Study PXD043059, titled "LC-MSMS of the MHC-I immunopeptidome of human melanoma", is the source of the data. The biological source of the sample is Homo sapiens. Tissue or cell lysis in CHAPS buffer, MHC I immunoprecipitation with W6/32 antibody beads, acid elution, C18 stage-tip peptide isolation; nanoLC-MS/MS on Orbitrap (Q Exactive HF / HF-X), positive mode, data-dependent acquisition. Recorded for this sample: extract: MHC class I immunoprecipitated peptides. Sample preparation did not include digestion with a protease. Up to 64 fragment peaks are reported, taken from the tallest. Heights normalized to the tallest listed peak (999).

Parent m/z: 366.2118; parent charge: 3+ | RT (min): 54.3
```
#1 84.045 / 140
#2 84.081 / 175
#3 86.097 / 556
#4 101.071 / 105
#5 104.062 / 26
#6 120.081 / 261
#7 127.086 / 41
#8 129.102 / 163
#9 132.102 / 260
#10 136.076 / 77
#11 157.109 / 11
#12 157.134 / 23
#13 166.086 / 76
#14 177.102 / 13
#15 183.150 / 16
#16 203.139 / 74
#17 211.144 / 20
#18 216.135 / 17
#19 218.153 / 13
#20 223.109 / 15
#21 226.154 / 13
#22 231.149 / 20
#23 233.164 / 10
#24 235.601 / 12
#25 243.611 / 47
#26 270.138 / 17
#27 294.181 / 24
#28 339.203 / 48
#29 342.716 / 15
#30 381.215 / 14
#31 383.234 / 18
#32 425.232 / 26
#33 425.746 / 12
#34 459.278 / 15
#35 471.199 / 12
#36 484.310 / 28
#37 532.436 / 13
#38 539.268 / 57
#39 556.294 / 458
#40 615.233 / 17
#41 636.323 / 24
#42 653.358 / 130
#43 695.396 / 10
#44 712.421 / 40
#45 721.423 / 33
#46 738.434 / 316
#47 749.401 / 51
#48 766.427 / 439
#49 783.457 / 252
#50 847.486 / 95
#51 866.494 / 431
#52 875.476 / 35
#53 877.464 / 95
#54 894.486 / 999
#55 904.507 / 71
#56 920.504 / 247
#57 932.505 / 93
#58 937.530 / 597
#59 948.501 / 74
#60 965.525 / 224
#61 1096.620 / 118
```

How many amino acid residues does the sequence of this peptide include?
Length: 9 residues.

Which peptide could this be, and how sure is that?
RQRDPLQAL
Match probability: 99%

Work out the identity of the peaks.
84.045 Q-NH3 immonium, 86.097 L/I immonium, 101.071 Q immonium, 132.102 y1, 183.150 PL-CO internal, 203.139 y2, 211.144 PL internal, 270.138 b4-NH3++, 339.203 PLQ internal, 539.268 b4-NH3, 556.294 b4, 636.323 b5-NH3, 653.358 b5, 738.434 a6, 749.401 b6-NH3, 766.427 b6, 866.494 a7, 877.464 b7-NH3, 894.486 b7, 937.530 a8, 948.501 b8-NH3, 965.525 b8, 1096.620 precursor

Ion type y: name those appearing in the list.
y1 and y2.